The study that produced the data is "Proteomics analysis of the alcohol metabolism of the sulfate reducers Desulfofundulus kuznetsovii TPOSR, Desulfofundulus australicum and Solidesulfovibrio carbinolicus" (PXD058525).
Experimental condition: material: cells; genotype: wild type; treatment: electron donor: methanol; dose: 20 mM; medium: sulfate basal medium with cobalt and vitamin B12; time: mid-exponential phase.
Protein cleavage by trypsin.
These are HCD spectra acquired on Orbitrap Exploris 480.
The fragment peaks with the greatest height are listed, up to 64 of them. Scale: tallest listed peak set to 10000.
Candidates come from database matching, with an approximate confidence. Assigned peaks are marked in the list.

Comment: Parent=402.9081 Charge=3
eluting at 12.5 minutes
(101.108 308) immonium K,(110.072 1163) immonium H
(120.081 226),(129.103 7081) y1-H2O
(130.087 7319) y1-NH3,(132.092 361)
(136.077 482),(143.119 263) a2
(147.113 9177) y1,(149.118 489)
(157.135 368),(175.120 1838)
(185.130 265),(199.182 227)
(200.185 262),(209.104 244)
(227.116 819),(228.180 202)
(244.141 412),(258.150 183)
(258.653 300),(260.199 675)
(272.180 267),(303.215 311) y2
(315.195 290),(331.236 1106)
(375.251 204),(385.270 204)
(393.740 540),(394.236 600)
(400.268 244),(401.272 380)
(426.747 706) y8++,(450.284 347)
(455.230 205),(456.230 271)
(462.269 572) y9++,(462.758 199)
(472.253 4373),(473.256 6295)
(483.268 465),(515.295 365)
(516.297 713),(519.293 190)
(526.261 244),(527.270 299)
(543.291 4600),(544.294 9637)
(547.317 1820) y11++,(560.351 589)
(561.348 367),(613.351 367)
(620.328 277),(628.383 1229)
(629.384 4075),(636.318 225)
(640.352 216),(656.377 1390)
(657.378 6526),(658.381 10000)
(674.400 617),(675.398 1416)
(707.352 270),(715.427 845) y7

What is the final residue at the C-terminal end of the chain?
Lysine (K)

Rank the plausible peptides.
* IGIAHGLGNARK | confident
Probably mixed in: SRLDALK (2+, m/z 401.74): b2 (244.141), y2 (260.199), y3 (331.236), b4 (472.253), b5 (543.291), b6 (656.377)